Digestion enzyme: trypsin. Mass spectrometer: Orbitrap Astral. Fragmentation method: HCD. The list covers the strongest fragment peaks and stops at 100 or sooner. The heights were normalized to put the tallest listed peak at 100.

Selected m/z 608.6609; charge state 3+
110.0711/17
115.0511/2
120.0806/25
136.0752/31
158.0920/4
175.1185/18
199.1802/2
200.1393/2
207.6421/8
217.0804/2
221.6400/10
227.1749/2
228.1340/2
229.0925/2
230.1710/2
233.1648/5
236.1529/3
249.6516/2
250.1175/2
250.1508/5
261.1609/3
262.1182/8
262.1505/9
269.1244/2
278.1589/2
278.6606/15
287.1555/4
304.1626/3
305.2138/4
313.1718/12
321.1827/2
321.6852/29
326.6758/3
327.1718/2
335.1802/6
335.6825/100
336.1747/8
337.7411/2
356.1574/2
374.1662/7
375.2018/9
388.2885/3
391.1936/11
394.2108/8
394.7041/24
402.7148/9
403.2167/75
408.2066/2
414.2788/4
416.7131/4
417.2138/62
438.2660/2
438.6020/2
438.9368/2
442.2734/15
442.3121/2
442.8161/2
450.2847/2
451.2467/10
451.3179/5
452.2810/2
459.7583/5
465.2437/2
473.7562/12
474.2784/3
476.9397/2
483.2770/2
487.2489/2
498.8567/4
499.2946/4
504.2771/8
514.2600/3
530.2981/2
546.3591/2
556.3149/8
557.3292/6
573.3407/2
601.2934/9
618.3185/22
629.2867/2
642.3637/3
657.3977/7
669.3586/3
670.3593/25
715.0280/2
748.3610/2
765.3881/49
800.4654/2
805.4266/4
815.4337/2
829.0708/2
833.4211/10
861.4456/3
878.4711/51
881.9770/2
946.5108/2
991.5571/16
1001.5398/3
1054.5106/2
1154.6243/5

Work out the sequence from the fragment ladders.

The 3+ precursor at m/z 608.6609 corresponds to a neutral mass of 1822.961 Da.

With water plus a proton (19.018) as the starting point, the y ladder from the C-terminus reads:
y1 175.1185: +156.1007 = R
y2 304.1626: +129.0441 = E
y3 391.1936: +87.0310 = S
y4 504.2771: +113.0835 = L/I
y5 618.3185: +114.0414 = N
y6 765.3881: +147.0696 = F
y7 878.4711: +113.0830 = L/I
y8 991.5571: +113.0860 = L/I
y9 1154.6243: +163.0672 = Y
MH+ minus the last y ion: 669.34 = unidentified residues

The b series is read from the N-terminus and starts from a proton (1.007):
b1 442.2734: +441.2661 = H with the terminal +304.21
b2 499.2946: +57.0212 = G
b3 556.3149: +57.0203 = G
b4 670.3593: +114.0444 = N
b5 833.4211: +163.0618 = Y
b6 946.5108: +113.0897 = L/I

The peptide in the match is [TMTpro]-HGGNYLLFNLSER, at 1822.965 Da by calculation. The mass differences alone cannot distinguish L from I.

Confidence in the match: near certain
Fragment annotation:
- 110.07: H immonium
- 115.05: int. GG
- 120.08: F immonium
- 136.08: Y immonium
- 158.09: y1-NH3
- 175.12: y1
- 199.18: int. LL-CO
- 200.14: int. NL-CO
- 217.08: int. SE
- 221.64: b1²⁺
- 227.17: int. LL
- 228.13: int. NL
- 229.09: int. GGN
- 233.16: int. LF-CO
- 250.15: b2²⁺
- 261.16: int. LF
- 262.12: int. FN
- 278.66: b3²⁺
- 304.16: y2
- 305.21: cleaved tag
- 326.68: b4-H2O²⁺
- 327.17: b4-NH3²⁺
- 335.68: b4²⁺
- 374.17: y3-NH3
- 375.20: int. LFN
- 391.19: y3
- 408.21: b5-H2O²⁺
- 414.28: a1
- 417.21: b5²⁺
- 442.27: b1
- 465.24: b6-NH3²⁺
- 473.76: b6²⁺
- 487.25: y4-NH3
- 499.29: b2
- 504.28: y4
- 530.30: b7²⁺
- 556.31: b3
- 601.29: y5-NH3
- 618.32: y5
- 642.36: a4
- 670.36: b4
- 748.36: y6-NH3
- 765.39: y6
- 805.43: a5
- 833.42: b5
- 861.45: y7-NH3
- 878.47: y7
- 946.51: b6
- 991.56: y8
- 1154.62: y9